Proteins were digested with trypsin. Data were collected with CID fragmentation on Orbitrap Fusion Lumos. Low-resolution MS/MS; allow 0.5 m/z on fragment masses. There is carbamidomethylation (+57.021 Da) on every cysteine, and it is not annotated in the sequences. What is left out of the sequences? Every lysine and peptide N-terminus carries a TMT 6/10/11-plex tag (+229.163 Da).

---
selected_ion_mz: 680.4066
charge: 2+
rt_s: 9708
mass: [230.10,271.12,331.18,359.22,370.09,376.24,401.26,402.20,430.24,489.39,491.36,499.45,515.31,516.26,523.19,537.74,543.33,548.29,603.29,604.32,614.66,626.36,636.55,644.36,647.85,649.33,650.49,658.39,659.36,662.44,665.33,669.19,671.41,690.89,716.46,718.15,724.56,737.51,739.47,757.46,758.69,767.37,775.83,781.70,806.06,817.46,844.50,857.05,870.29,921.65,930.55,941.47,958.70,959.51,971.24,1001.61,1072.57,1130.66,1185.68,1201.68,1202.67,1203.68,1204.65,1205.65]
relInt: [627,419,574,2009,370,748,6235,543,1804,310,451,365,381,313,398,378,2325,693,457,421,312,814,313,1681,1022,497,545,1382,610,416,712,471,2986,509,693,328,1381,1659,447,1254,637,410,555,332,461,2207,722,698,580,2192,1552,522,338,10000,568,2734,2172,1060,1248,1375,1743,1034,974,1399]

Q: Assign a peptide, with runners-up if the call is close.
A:
  EAITLSDLLR, 99%

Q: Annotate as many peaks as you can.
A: 271.12: y2-NH3 | 331.18: a1 | 359.22: b1 | 401.26: y3 | 430.24: b2 | 515.31: a3 | 516.26: y4 | 543.33: b3 | 603.29: y5 | 626.36: b4-H2O | 644.36: b4 | 671.41: p-H2O++ | 716.46: y6 | 739.47: b5-H2O | 757.46: b5 | 817.46: y7 | 844.50: b6 | 930.55: y8 | 941.47: b7-H2O | 959.51: b7 | 1001.61: y9 | 1072.57: b8 | 1185.68: b9